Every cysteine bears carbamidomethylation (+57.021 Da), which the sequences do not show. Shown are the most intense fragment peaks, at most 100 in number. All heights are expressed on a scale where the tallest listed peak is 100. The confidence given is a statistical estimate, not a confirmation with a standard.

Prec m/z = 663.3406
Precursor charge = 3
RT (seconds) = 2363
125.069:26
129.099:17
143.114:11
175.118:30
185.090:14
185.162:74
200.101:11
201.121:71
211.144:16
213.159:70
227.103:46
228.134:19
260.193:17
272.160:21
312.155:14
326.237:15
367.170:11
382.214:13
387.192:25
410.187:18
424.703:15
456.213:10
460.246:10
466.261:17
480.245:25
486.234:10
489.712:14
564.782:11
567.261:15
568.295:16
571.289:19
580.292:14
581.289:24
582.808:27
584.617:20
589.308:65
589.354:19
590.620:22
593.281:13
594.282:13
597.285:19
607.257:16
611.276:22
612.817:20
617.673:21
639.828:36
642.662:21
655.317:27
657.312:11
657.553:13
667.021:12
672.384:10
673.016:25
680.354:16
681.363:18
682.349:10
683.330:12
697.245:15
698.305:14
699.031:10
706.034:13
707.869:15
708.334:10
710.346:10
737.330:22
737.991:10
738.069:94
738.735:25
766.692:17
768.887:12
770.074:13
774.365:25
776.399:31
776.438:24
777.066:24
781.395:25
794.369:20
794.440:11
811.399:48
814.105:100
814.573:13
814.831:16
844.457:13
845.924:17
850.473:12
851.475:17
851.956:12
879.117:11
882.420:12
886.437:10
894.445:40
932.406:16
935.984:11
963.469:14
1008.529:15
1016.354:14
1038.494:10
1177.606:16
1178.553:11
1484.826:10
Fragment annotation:
y4	480.245
y5	581.289
y6	680.354
y8	850.473
y11	1177.606
y11++	589.308
y12++	639.828
y14++	781.395
y15++	845.924
y16++	894.445
b2	201.121
b6	710.346
b7	811.399
y11-H2O++	580.292
a6	682.349
Putative peptide: LSPEPWTPETGLVTDAFK
Reliability: firm
Next best: none in contention
PTMs: none | Molecular formula: C92H138N20O29 | Theoretical neutral mass: 1986.9939 Da | Intensity explained: 20% | Bond coverage: 9 of 17

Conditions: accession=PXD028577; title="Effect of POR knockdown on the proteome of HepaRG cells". Species of origin: Homo sapiens. Sample details: strain: HepaRG; material: differentiated HepaRG cells; genotype: vector control. The proteins were cleaved with trypsin. Acquisition was done on 6550 iFunnel Q-TOF LC/MS.